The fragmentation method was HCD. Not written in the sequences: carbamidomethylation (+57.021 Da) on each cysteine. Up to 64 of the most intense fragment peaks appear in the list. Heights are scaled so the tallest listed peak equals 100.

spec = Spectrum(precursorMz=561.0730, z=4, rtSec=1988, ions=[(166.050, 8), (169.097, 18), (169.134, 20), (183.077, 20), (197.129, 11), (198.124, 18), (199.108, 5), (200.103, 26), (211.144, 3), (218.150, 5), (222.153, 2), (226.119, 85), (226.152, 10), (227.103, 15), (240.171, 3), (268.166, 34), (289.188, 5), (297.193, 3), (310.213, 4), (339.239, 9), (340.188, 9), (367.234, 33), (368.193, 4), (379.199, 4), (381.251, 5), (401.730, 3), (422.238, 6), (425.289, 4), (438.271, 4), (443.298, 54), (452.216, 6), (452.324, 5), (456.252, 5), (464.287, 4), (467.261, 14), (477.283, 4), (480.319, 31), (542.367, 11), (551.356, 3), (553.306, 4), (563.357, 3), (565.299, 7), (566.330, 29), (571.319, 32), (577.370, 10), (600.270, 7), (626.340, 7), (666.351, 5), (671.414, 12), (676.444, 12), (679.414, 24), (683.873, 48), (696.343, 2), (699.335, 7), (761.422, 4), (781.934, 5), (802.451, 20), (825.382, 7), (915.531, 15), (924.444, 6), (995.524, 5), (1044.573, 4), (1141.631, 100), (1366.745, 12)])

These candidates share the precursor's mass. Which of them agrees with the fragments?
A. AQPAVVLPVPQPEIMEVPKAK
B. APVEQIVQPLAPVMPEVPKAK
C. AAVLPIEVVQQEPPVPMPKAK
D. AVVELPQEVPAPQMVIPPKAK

Candidate A. Matched b and y ions: 20 for A, 8 for B, 3 for C and 3 for D.

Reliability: 99%
Explained peaks: 169.097 (PA internal), 169.134 (PV-CO internal), 183.077 (b2-NH3+), 197.129 (PV internal), 198.124 (QP-CO internal), 199.108 (PE-CO internal), 200.103 (b2+), 211.144 (LP internal), 218.150 (y2+), 222.153 (y4++), 226.119 (QP internal), 227.103 (PE internal), 268.166 (PAV internal), 297.193 (PKA internal), 310.213 (VLP internal), 340.188 (PEI internal), 367.234 (PAVV internal), 368.193 (b4+), 401.730 (y7++), 422.238 (PVPQ internal), 425.289 (y4-H2O+), 443.298 (y4+), 452.216 (PQPE internal), 456.252 (y12+++), 467.261 (b5+), 480.319 (PAVVL internal), 542.367 (y5+), 565.299 (PQPEI internal), 566.330 (b6+), 571.319 (y10++), 577.370 (PAVVLP internal), 600.270 (PEIME internal), 626.340 (y11-H2O++), 671.414 (y6+), 679.414 (b7+), 683.873 (y12++), 696.343 (PQPEIM internal), 699.335 (PEIMEV internal), 781.934 (y14++), 802.451 (y7+), 915.531 (y8+), 1044.573 (y9+), 1141.631 (y10+), 1366.745 (y12+)